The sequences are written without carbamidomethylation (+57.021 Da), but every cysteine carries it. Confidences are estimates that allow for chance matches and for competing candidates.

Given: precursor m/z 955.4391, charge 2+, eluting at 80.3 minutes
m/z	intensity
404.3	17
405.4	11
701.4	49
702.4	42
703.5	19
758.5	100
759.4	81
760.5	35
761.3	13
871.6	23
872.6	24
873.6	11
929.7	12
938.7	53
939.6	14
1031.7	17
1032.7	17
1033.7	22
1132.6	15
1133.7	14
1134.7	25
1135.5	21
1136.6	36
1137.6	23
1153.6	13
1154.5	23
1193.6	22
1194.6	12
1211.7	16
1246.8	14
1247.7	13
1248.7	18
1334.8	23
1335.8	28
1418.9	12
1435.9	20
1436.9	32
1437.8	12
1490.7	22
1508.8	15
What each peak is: no assignments
Possible identities: no peptide assigned

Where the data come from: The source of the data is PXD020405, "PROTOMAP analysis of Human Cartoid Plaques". Species sampled: Homo sapiens. Sample conditions: material: carotid atherosclerotic plaque tissue; clinical group: carotid atherosclerosis; method: SDS-PAGE in-gel tryptic digest, label-free LC-MS/MS; fraction: gel band 3. Protease: trypsin. Peptides were fragmented with CID. MS2 resolution: low (0.5 m/z tolerance).